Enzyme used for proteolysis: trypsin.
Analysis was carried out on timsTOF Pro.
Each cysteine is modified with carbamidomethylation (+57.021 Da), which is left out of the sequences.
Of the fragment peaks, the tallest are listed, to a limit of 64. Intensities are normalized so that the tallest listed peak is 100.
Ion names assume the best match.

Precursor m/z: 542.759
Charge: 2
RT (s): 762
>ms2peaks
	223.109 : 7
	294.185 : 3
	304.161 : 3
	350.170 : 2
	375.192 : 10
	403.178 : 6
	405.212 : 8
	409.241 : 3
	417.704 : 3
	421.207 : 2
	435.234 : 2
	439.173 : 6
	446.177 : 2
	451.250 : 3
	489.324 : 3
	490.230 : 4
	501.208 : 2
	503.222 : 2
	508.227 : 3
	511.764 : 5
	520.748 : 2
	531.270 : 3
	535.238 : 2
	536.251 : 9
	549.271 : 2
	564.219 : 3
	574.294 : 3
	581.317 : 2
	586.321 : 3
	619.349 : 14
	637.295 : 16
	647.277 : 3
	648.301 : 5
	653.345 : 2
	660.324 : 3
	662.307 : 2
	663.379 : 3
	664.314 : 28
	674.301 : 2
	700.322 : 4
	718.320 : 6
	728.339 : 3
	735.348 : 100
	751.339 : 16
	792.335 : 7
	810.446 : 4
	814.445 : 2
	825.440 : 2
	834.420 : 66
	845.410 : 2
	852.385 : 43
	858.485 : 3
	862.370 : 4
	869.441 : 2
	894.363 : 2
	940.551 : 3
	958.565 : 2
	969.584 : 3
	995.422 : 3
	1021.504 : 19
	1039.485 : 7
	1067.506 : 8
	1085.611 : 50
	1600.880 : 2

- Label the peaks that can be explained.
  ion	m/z
y2 +ER	304.161
y3 +T	405.212
y4 +M	536.251
y5 +Q	664.314
y6 +A	735.348
y7 +V	834.420
y7++	417.704
b3 +SYV	350.170
b4 +A	421.207
b5 +Q	549.271
y5-NH3	647.277
y6-NH3	718.320
y8-H2O++	490.230
b6-H2O	662.307
a2	223.109

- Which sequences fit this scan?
  1) SYVAQMTER: very high, 99%

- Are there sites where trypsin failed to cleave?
  Missed cleavages: none.

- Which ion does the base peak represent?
  m/z 735.348 = y6; the last 6 residues (AQMTER), charge 1+.